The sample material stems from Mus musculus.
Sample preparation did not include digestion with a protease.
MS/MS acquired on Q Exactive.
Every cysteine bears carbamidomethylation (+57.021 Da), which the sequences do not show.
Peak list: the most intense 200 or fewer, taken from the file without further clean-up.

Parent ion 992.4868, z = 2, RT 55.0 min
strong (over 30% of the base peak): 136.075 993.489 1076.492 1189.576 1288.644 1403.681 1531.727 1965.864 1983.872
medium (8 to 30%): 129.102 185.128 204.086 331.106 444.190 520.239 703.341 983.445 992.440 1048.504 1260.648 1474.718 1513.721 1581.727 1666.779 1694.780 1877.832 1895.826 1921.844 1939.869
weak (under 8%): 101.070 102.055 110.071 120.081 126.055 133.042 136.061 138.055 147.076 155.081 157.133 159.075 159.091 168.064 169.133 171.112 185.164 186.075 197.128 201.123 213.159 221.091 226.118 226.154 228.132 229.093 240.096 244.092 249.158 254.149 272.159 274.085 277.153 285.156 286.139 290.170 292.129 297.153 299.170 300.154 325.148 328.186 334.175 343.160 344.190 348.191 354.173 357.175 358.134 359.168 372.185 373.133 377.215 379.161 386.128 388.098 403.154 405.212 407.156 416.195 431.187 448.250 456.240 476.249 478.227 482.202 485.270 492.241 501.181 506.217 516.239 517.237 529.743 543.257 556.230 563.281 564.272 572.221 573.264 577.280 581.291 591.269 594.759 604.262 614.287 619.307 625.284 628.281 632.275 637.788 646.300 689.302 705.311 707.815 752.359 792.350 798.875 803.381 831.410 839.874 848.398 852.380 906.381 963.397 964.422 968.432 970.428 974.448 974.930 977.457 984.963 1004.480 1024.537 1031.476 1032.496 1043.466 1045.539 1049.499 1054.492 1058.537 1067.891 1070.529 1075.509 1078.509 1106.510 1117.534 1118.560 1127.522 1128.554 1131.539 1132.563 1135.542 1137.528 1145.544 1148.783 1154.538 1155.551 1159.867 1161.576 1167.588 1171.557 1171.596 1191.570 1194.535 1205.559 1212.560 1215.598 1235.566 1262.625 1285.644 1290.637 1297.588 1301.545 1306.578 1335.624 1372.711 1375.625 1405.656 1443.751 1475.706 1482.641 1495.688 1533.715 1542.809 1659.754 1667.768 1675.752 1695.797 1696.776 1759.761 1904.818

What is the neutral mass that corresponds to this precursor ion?
Result 1982.959 Da; calc: (m/z − 1.00728) × 2.

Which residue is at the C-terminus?
It is serine (S).

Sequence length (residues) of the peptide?
21 residues.

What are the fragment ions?
Imm-Y = 136.075, y2-H2O = 159.075, internal-GGI = 228.132, internal-DAG = 244.092, y3-H2O = 272.159, internal-GGGI = 285.156, internal-VDA = 286.139, y3 = 290.170, internal-AGY = 292.129, internal-LVD = 328.186, internal-GYL = 334.175, internal-VDAG = 343.160, internal-YLA = 348.191, b3 = 359.168, internal-AGYL = 405.212, internal-DAGY = 407.156, b11++ = 482.202, y5-H2O = 492.241, b5 = 517.237, b12-H2O++ = 529.743, y6-H2O = 563.281, y6 = 581.291, b6 = 604.262, b7 = 705.311, b8 = 792.350, b10 = 906.381, b11 = 963.397, a12 = 1048.504, a12 iso1 = 1049.499, b12 = 1076.492, a13 = 1161.576, b13-H2O = 1171.557, b13 = 1189.576, a14 = 1260.648, b14 = 1288.644, b15 = 1403.681, b16 = 1474.718, b17-H2O = 1513.721, b17 = 1531.727, b18 = 1694.780, b18 iso1 = 1695.797

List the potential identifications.
SDRSASTSGGGILVDAGYLAS, high, 99%

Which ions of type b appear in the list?
b3, b5, b6, b7, b8, b10, b11, b12, b13, b14, b15, b16, b17 and b18.

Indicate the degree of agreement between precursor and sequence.
Against the calculated m/z of 992.4845, the error is +2.3 ppm.

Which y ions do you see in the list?
y3 and y6.

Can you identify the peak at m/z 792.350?
The identity of the m/z 792.350 peak is b8: the first 8 residues (SDRSASTS), charge 1+.